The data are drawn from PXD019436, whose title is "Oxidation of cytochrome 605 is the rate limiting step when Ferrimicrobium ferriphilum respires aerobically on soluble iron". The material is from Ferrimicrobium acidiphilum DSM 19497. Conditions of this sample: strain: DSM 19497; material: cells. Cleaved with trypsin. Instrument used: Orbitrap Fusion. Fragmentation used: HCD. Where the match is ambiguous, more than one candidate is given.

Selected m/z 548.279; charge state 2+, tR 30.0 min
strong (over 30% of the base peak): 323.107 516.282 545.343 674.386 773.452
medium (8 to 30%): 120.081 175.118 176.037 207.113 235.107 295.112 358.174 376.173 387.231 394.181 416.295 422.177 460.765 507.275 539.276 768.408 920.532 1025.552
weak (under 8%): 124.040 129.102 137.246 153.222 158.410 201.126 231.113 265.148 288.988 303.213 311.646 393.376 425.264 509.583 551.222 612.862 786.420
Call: (fo)-M(ox)FVEELKR
Match confidence: highly likely
Modifications: formylation on the N-terminus and oxidation on M1
Chemical formula: C48H78N12O15S
Protein match: ABC-2 family transporter protein (FEAC_15540, A0A0D8FTL6)
Location: 1-8
Observed mass: 1094.543 Da
Residues the ladder does not order: none
Annotated peaks:
m/z 120.081: F immonium
m/z 175.118: y(1)
m/z 176.037: b(1)
m/z 295.112: a(2)
m/z 303.213: y(2)
m/z 323.107: b(2)
m/z 358.174: b(3)-64
m/z 387.231: y(6)^2
m/z 394.181: a(3)
m/z 416.295: y(3)
m/z 422.177: b(3)
m/z 460.765: y(7)^2
m/z 516.282: parent-64^2
m/z 539.276: parent-18^2
m/z 545.343: y(4)
m/z 551.222: b(4)
m/z 674.386: y(5)
m/z 773.452: y(6)
m/z 920.532: y(7)